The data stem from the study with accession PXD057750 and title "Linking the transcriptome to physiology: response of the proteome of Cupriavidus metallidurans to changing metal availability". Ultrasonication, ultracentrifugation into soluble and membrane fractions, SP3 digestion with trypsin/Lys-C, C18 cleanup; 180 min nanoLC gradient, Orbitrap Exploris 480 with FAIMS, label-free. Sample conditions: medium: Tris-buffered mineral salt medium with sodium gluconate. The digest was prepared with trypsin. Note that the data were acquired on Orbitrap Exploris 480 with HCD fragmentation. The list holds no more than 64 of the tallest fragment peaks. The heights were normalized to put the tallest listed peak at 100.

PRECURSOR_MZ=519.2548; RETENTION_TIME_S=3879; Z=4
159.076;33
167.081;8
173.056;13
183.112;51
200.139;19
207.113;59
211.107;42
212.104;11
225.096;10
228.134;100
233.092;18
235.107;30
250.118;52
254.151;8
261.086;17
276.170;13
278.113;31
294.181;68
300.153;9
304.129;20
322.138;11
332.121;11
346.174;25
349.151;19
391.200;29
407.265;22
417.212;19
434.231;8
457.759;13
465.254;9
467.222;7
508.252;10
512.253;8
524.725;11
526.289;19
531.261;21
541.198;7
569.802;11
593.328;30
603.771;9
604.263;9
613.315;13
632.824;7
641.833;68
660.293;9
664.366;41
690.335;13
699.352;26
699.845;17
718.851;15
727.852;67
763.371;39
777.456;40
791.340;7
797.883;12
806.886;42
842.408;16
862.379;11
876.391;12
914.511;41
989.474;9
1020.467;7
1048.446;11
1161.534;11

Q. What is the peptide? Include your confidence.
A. LNYASAGN(+0.98)GSSHHLAGELFK
How sure: confident, 98%

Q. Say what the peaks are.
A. b2 = 228.134, y2 = 294.181, y12++ = 641.833, y14++ = 727.852, int. YA-CO = 207.113, int. NY-CO = 250.118, b2-NH3 = 211.107, y16++ = 806.886, y6 = 664.366, y8 = 914.511, y7 = 777.456, y15++ = 763.371, int. AS = 159.076, int. NY = 278.113, y5 = 593.328, int. YA = 235.107, b3 = 391.200, y13++ = 699.352, y3 = 407.265, b5-H2O = 531.261, int. YAS-H2O = 304.129, y9++ = 526.289, a2 = 200.139, int. NYA = 349.151, y17++ = 842.408, y14-H2O++ = 718.851, y13-H2O++ = 690.335, int. GN(+0.98) = 173.056, y2-H2O = 276.170, y11++ = 613.315, y8++ = 457.759, y16-H2O++ = 797.883, y10++ = 569.802, int. YAS = 322.138, int. SH = 225.096, int. GEL = 300.153, b7-NH3 = 660.293, y12-H2O++ = 632.824

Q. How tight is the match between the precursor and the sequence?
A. Theoretical m/z = 519.2552, thus error = -0.7 ppm.

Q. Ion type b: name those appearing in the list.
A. b2 and b3.